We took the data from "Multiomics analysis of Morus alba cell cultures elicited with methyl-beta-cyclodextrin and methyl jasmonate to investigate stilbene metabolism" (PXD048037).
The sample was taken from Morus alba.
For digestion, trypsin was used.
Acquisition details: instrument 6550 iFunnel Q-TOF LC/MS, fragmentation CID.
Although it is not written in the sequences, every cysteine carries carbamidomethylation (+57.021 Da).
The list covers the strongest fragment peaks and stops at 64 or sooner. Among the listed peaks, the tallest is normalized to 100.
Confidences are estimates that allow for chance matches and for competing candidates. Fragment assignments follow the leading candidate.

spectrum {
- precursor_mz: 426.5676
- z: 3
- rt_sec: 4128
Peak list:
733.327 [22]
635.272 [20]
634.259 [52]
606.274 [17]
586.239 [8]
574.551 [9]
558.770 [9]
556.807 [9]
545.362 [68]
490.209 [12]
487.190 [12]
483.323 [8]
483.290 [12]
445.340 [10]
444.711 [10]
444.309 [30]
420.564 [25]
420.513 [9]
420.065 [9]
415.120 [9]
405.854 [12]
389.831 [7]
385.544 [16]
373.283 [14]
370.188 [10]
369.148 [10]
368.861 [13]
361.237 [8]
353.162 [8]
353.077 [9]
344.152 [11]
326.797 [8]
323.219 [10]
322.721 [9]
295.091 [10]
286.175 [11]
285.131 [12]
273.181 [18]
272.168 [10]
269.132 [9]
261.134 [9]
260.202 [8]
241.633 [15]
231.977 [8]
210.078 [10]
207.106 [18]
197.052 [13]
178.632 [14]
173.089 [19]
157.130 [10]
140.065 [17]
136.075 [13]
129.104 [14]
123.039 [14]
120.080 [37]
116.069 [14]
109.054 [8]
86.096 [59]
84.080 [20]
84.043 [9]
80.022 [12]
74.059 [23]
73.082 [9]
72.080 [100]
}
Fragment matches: 74.059: y_1^2, 260.202: y_2, 373.283: y_3, 444.309: y_4, 545.362: y_5, 273.181: y_5^2, 322.721: y_6^2, 285.131: b_2, 487.190: b_4, 634.259: b_5, 733.327: b_6, 178.632: y_3-17^2, 556.807: y_10-18^2, 420.564: parent-18^3, 173.089: int TA, 286.175: int TAI, 72.080: imm(V), 84.080: imm(K-17), 86.096: imm(L/I), 120.080: imm(F), 73.082: imm(V)+i
First choice: FHSDFVTAIIK
Conf.: 99%
Runners-up: none in contention
Molecular formula: C61H92N14O16
Monoisotopic mass: 1276.6816 Da
Mass error: -0.5 ppm
Share of listed intensity explained: 55%
Backbone bonds with an ion: 8 of 10
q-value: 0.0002
Observed mass: 1276.681 Da
Stretches of unproven order: F1-H2, S3-D4